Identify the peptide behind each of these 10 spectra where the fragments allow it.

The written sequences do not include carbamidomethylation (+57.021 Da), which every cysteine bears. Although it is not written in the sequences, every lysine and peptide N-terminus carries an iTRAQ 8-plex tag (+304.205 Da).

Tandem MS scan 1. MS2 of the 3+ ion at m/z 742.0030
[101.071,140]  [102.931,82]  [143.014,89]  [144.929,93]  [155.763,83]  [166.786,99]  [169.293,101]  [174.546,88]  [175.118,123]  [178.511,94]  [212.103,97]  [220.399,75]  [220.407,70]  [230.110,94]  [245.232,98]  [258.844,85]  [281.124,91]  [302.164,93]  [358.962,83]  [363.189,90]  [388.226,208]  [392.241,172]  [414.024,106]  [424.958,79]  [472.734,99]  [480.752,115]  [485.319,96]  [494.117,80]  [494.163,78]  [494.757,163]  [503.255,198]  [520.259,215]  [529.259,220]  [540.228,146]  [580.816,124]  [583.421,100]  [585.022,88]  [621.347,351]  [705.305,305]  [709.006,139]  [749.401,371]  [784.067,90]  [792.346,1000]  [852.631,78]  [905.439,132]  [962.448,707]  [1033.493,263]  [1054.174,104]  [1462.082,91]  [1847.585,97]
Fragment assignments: 175.12 = y1 +R, 388.23 = y3 +VN, 503.26 = y4 +D, 705.31 = y6 +SD, 792.35 = y7 +S, 905.44 = y8 +I, 962.45 = y9 +G, 1033.49 = y10 +A, 392.24 = b1 +S, 621.35 = b3 +TQ, 749.40 = b4 +Q, 212.10 = internal-TQ-H2O, 230.11 = internal-TQ, 101.07 = immonium Q
Plausible peptides:
1. STQQTS[Phospho]SSAGISSDDVNR [uncertain, 40%]
2. STQQTSS[Phospho]SAGISSDDVNR [outside chance, 25%]
3. STQQTSSS[Phospho]AGISSDDVNR [outside chance, 15%]
4. STQQT[Phospho]SSSAGISSDDVNR [outside chance, 15%]

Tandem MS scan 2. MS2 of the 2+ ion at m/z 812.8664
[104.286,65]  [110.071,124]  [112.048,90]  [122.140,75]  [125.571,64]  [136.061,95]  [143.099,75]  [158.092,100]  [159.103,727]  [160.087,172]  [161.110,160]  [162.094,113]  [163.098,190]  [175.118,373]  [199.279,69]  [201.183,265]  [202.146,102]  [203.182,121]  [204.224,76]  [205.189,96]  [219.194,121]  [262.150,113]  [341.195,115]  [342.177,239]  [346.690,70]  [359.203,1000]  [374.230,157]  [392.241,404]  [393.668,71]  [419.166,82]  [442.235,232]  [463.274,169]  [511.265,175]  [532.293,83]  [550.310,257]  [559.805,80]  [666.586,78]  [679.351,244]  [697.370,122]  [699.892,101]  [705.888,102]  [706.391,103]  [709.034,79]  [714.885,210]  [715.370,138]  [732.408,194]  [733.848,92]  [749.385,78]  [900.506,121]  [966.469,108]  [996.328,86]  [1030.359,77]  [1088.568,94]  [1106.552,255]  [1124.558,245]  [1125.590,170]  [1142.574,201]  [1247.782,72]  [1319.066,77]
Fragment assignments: 175.12 = y1 +R, 262.15 = y2 +S, 359.20 = y3 +P, 392.24 = b1 +S, 463.27 = b2 +A, 550.31 = b3 +S, 158.09 = y1-NH3, 341.20 = y3-H2O, 342.18 = y3-NH3, 442.24 = y4-H3PO4, 697.37 = y7-H3PO4, 532.29 = b3-H2O, 732.41 = b5-H3PO4, 900.51 = b7-H3PO4
Plausible peptides:
1. SASIS[Phospho]PAST[Phospho]PSR [probable, 95%]
Modifications: phosphorylation on S5 and phosphorylation on T9
Elemental formula: C54[13C]7H107N18[15N]O28P2
Order not fixed by the main ion series: I4-T9

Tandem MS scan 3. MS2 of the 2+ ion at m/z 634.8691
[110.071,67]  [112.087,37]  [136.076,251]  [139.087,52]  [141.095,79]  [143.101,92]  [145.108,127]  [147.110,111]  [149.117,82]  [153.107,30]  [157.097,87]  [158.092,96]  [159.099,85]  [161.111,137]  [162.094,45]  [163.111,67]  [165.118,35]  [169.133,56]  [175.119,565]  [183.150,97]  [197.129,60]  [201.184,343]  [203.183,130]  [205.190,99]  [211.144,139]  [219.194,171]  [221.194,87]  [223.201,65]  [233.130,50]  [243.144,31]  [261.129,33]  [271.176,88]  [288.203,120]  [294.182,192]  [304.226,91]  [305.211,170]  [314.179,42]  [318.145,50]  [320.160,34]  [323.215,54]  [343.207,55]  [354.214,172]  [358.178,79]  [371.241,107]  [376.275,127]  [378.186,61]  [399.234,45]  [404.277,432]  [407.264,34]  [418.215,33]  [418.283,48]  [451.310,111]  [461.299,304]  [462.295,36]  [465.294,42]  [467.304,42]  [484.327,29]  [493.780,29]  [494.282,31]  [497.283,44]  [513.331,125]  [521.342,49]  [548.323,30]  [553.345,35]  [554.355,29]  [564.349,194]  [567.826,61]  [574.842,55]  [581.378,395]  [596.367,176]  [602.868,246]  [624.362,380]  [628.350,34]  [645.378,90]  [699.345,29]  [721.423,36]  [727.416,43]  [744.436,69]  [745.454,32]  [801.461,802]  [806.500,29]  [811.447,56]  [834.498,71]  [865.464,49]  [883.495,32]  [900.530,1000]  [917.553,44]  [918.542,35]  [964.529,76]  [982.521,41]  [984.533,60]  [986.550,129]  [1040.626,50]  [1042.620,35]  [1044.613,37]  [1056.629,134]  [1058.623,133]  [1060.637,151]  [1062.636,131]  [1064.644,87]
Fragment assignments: 175.12 = y1 +R, 288.20 = y2 +I, 548.32 = y4 +LM[Oxidation], 645.38 = y5 +P, 865.46 = y7 +GY, 404.28 = b1 +V, 461.30 = b2 +G, 624.36 = b3 +Y, 721.42 = b4 +P, 834.50 = b5 +L, 158.09 = y1-NH3, 271.18 = y2-NH3, 371.24 = y3-CH4SO, 418.22 = y3-NH3, 484.33 = y4-CH4SO, 581.38 = y5-CH4SO, 628.35 = y5-NH3, 744.44 = y6-CH4SO, 801.46 = y7-CH4SO, 596.37 = a3, 602.87 = precursor-CH4SO++, 318.15 = internal-GYP, 358.18 = internal-PLM[Oxidation], 112.09 = immonium R-NH3, 136.08 = immonium Y, 305.21 = intact tag
Plausible peptides:
1. VGYPLM[Oxidation]IR [secure, 99%]
Modifications: oxidation on M6
Elemental formula: C51[13C]7H97N14[15N]O14S
Order not fixed by the main ion series: none

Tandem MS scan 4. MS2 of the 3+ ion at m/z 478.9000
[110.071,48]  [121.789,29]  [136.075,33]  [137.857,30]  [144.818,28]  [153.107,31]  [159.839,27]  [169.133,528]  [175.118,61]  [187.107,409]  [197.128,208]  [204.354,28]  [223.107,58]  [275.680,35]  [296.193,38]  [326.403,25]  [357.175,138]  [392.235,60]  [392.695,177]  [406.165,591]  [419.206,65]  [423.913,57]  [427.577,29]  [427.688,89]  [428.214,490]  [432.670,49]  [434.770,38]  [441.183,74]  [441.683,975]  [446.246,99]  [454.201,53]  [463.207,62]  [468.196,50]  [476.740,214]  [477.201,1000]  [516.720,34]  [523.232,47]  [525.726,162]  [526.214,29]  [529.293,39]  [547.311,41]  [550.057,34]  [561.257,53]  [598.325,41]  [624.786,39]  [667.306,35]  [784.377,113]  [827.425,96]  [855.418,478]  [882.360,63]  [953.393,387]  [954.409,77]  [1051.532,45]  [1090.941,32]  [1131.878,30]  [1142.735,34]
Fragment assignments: 187.11 = y2 +AP, 529.29 = b2 +SH, 406.17 = b4++ +S[Phospho]D, 882.36 = b5 +A, 441.68 = b5++, 953.39 = b6 +A, 477.20 = b6++, 525.73 = b7++ +P, 598.33 = b3-H3PO4, 357.18 = b4-H3PO4++, 784.38 = b5-H3PO4, 392.70 = b5-H3PO4++, 855.42 = b6-H3PO4, 428.21 = b6-H3PO4++, 468.20 = b6-H2O++, 476.74 = b7-H3PO4++, 516.72 = b7-H2O++, 1051.53 = b8-H3PO4, 446.25 = precursor-H3PO4+++, 169.13 = internal-PV-CO, 197.13 = internal-PV, 296.19 = internal-PVV, 110.07 = immonium H
Plausible peptides:
1. SHS[Phospho]DAAPVVAP [secure, 98%]
Modifications: phosphorylation on S3
Elemental formula: C52[13C]7H96N16[15N]O22P
Order not fixed by the main ion series: S1-H2, S3-D4, A10-P11

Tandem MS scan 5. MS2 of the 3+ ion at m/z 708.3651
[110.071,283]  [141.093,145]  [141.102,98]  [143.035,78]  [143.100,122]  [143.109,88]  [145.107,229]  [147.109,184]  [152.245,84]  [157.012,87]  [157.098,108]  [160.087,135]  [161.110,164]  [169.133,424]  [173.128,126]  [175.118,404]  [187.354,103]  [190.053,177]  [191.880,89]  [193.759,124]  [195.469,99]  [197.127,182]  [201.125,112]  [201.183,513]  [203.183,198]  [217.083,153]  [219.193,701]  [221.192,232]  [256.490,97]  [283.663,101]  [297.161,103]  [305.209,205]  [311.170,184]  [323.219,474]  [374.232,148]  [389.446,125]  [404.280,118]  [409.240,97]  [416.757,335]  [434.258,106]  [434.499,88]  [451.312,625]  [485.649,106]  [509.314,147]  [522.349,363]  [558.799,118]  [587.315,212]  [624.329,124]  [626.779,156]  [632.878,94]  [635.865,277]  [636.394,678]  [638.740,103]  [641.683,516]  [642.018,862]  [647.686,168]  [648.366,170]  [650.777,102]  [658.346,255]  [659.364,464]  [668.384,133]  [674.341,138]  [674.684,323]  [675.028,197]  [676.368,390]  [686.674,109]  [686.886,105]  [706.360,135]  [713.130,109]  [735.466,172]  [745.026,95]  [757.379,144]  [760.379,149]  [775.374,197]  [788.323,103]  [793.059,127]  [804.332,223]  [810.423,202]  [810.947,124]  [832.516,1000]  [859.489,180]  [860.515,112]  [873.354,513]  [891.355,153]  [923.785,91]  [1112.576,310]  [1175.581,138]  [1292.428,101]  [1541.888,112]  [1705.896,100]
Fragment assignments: 451.31 = y1 +K, 522.35 = y2 +A, 636.39 = y3 +N, 735.47 = y4 +V, 832.52 = y5 +P, 416.76 = y5++, 804.33 = b5, 891.36 = b6 +S, 686.89 = y11-H2O++, 706.36 = b5-H3PO4, 873.35 = b6-H2O, 311.17 = internal-PVN, 305.21 = intact tag
Plausible peptides:
1. SSS[Phospho]SASLDTAPVNAK [uncertain, 45%]
2. SSSS[Phospho]ASLDTAPVNAK [outside chance, 20%]
3. SS[Phospho]SSASLDTAPVNAK [outside chance, 20%]
4. S[Phospho]SSSASLDTAPVNAK [outside chance, 10%]

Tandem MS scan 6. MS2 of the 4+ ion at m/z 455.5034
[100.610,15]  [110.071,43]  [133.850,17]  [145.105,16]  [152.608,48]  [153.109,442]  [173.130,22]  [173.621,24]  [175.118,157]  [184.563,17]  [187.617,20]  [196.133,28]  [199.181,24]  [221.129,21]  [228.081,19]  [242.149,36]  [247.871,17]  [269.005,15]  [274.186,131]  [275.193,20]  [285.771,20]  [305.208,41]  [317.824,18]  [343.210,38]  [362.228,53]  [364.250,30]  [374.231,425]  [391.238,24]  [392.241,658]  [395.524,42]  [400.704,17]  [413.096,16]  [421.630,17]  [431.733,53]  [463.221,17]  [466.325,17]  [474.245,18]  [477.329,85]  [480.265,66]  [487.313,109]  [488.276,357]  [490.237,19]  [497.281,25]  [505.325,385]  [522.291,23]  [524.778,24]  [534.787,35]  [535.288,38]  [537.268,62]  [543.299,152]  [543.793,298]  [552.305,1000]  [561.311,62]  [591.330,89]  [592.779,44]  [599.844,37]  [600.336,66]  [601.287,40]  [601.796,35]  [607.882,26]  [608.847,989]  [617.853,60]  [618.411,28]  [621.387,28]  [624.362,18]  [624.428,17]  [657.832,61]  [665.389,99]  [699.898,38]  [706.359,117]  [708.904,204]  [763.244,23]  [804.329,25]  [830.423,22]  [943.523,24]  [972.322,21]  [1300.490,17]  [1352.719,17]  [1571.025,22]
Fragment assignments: 175.12 = y1 +R, 274.19 = y2 +V, 804.33 = y6, 537.27 = y8++ +LR, 601.29 = y9++ +Q, 657.83 = y10++ +L, 392.24 = b1 +S, 505.33 = b2 +I, 618.41 = b3 +L, 621.39 = b8++, 343.21 = y3-H3PO4, 480.27 = y4-H3PO4, 706.36 = y6-H3PO4, 431.73 = y7-H3PO4++, 488.28 = y8-H3PO4++, 552.31 = y9-H3PO4++, 592.78 = y9-NH3++, 608.85 = y10-H3PO4++, 665.39 = y11-H3PO4++, 487.31 = b2-H2O, 364.25 = a1, 477.33 = a2, 242.15 = internal-LQ, 110.07 = immonium H, 305.21 = intact tag
Plausible peptides:
1. SILQLRPEHS[Phospho]VR [secure, 99%]
Modifications: phosphorylation on S10
Elemental formula: C69[13C]7H132N24[15N]O24P
Order not fixed by the main ion series: L5-R6, P7-E8, H9-S10

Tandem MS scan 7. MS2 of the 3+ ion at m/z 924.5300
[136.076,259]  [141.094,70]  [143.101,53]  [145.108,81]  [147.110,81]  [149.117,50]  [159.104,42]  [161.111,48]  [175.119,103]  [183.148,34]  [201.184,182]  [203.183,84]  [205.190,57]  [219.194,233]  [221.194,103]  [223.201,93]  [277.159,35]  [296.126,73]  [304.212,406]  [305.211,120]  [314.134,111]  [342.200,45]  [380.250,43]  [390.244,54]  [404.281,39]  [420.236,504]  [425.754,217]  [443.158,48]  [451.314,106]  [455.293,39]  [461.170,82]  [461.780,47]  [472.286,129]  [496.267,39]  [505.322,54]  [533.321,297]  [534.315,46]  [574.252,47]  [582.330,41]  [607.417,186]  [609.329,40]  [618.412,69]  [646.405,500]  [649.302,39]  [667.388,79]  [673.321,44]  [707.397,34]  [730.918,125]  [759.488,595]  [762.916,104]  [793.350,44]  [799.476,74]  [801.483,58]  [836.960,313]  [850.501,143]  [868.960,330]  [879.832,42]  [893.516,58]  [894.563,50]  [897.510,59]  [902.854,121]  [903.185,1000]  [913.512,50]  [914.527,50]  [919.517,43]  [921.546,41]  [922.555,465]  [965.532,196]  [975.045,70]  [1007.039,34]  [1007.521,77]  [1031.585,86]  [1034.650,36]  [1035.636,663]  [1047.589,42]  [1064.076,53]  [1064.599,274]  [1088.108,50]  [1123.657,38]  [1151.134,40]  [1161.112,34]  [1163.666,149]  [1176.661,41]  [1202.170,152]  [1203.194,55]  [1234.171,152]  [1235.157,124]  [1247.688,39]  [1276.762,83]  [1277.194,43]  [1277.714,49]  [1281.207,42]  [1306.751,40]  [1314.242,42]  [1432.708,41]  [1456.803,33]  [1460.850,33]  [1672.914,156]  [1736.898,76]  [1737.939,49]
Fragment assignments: 175.12 = y1 +R, 607.42 = y2 +K, 304.21 = y2++, 850.50 = y4 +QD, 425.75 = y4++, 965.53 = y5 +D, 1064.60 = y6 +V, 1163.67 = y7 +V, 582.33 = y7++, 1276.76 = y8 +L, 762.92 = y10++ +TM[Oxidation], 1736.90 = y12 +PD, 868.96 = y12++, 1007.04 = y14++ +YL, 1176.66 = y17++ +LLL, 420.24 = b1 +D, 533.32 = b2 +L, 646.41 = b3 +L, 759.49 = b4 +L, 922.56 = b5 +Y, 1035.64 = b6 +L, 730.92 = y10-CH4SO++, 1672.91 = y12-CH4SO, 836.96 = y12-CH4SO++, 505.32 = a2, 618.41 = a3, 894.56 = a5, 903.19 = precursor-CH4SO+++, 314.13 = internal-PDT, 461.17 = internal-PDTM[Oxidation], 574.25 = internal-PDTM[Oxidation]L, 673.32 = internal-PDTM[Oxidation]LV, 136.08 = immonium Y, 305.21 = intact tag
Plausible peptides:
1. DLLLYLPDTM[Oxidation]LVVDQDKR [probable, 90%]
Modifications: oxidation on M10
Elemental formula: C110[13C]14H207N29[15N]2O37S
Order not fixed by the main ion series: P7-D8, T9-M10, Q15-D16

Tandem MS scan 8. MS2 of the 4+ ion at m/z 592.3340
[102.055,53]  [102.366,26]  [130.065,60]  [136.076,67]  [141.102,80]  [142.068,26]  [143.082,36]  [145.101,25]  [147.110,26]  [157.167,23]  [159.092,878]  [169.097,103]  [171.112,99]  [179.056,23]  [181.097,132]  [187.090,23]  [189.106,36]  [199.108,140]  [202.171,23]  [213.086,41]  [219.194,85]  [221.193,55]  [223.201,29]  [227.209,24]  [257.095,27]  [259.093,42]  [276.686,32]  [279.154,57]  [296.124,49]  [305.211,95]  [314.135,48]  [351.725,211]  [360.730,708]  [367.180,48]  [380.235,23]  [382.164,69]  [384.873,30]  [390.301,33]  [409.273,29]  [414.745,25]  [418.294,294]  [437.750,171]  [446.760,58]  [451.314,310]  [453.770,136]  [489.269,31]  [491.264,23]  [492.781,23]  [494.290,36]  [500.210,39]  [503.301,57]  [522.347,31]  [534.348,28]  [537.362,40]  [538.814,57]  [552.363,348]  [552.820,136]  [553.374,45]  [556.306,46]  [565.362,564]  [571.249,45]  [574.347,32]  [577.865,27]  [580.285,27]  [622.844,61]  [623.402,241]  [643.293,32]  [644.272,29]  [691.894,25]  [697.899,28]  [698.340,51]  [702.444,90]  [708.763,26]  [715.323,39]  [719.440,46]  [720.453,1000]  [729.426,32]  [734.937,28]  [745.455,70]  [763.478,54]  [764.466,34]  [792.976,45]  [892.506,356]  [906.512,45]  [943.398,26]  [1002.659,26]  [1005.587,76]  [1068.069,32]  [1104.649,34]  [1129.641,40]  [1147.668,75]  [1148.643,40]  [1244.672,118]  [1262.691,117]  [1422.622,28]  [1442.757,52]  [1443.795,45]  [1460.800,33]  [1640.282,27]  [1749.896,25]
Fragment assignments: 451.31 = y1 +K, 552.36 = y2 +T, 276.69 = y2++, 623.40 = y3 +A, 720.45 = y4 +P, 360.73 = y4++, 453.77 = y5++ +W, 1104.65 = y7 +PT, 552.82 = y7++, 418.29 = b1 +L, 565.36 = b2 +F, 892.51 = b5 +PTE, 1005.59 = b6 +I, 1147.67 = b8 +AA, 1262.69 = b9 +D, 1460.80 = b11 +PT, 534.35 = y2-H2O, 702.44 = y4-H2O, 351.73 = y4-H2O++, 745.46 = b4-H2O, 1129.64 = b8-H2O, 1244.67 = b9-H2O, 1442.76 = b11-H2O, 390.30 = a1, 537.36 = a2, 141.10 = internal-PA-CO, 143.08 = internal-AA, 169.10 = internal-PA, 171.11 = internal-PT-CO, 181.10 = internal-PT-H2O, 199.11 = internal-PT, 213.09 = internal-DP, 296.12 = internal-DPT-H2O, 314.14 = internal-DPT, 500.21 = internal-DPTW, 102.06 = immonium E, 159.09 = immonium W, 305.21 = intact tag
Plausible peptides:
1. LFPTEIAADPTWPATK [secure, 99%]
Modifications: only the fixed ones
Elemental formula: C97[13C]14H172N24[15N]2O30
Order not fixed by the main ion series: P3-E5, P10-T11

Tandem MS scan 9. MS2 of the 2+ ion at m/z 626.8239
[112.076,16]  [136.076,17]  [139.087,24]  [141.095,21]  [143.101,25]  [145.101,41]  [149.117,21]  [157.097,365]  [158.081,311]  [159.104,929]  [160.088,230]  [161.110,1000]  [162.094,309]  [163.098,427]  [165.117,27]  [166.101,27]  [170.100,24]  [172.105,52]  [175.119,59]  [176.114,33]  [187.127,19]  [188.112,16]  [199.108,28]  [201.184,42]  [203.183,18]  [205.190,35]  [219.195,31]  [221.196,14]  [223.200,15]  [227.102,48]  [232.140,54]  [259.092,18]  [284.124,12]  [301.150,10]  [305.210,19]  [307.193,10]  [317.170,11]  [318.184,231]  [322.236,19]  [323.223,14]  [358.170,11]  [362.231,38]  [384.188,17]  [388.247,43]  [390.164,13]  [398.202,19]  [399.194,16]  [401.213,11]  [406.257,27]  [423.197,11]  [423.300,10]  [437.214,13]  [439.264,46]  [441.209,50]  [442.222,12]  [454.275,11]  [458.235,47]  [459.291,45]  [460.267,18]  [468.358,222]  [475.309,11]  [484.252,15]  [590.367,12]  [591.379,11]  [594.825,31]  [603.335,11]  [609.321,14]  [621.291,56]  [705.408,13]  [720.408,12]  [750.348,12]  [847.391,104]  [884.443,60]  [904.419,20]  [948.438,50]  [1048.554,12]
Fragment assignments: 175.12 = y1 +R, 232.14 = y2 +G, 458.24 = y4 +PE, 621.29 = y5 +Y, 750.35 = y6 +E, 847.39 = y7 +P, 406.26 = b1 +T, 441.21 = y4-NH3, 136.08 = immonium Y, 305.21 = intact tag
Plausible peptides:
1. TPEYPEGR [probable, 90%]
Modifications: only the fixed ones
Elemental formula: C48[13C]7H85N14[15N]O18
Order not fixed by the main ion series: P5-E6

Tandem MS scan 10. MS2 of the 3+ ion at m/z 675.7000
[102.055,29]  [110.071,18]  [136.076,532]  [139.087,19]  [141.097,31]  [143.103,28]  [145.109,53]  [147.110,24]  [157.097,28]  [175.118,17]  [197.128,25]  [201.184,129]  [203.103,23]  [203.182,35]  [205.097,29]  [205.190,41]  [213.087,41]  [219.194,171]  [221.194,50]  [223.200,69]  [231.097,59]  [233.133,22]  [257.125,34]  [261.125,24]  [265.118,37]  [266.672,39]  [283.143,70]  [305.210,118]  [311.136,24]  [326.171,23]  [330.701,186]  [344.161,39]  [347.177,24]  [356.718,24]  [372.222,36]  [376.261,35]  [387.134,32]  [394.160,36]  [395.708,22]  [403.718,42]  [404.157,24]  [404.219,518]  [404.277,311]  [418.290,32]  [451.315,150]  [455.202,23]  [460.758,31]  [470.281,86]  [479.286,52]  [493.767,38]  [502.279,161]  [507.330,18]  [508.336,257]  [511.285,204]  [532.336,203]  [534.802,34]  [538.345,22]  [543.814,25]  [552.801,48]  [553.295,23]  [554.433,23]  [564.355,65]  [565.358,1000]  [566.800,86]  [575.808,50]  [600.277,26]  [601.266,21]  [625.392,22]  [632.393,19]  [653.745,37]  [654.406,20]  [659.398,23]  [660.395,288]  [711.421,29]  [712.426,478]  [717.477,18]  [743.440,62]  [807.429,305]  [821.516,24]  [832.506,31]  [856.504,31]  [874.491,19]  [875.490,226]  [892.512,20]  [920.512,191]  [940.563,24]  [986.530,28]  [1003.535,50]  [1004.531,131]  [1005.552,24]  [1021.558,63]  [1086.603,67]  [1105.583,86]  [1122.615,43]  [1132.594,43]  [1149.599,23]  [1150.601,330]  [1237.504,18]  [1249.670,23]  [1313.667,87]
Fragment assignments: 451.32 = y1 +K, 508.34 = y2 +G, 565.36 = y3 +G, 712.43 = y4 +F, 356.72 = y4++, 875.49 = y5 +Y, 1004.53 = y6 +E, 1105.58 = y7 +T, 553.30 = y7++, 404.28 = b1 +V, 532.34 = b2 +Q, 660.40 = b3 +Q, 807.43 = b4 +M[Oxidation], 920.51 = b5 +L, 1021.56 = b6 +T, 1150.60 = b7 +E, 1313.67 = b8 +Y, 493.77 = y6-H2O++, 1086.60 = b7-CH4SO, 1132.59 = b7-H2O, 1249.67 = b8-CH4SO, 632.39 = a3, 892.51 = a5, 203.10 = internal-TE-CO, 205.10 = internal-FG, 213.09 = internal-TE-H2O, 231.10 = internal-TE, 257.13 = internal-QQ, 261.13 = internal-M[Oxidation]L, 283.14 = internal-YF-CO, 311.14 = internal-YF, 394.16 = internal-TEY, 404.16 = internal-QQM[Oxidation], 102.06 = immonium E, 136.08 = immonium Y, 305.21 = intact tag
Plausible peptides:
1. VQQM[Oxidation]LTEYFGGK [secure, 99%]
Modifications: oxidation on M4
Elemental formula: C77[13C]14H145N21[15N]2O26S
Order not fixed by the main ion series: none

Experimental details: Organism of origin: Phaeodactylum tricornutum. Proteins were subjected to digestion with trypsin. MS instrument: LTQ Orbitrap Velos.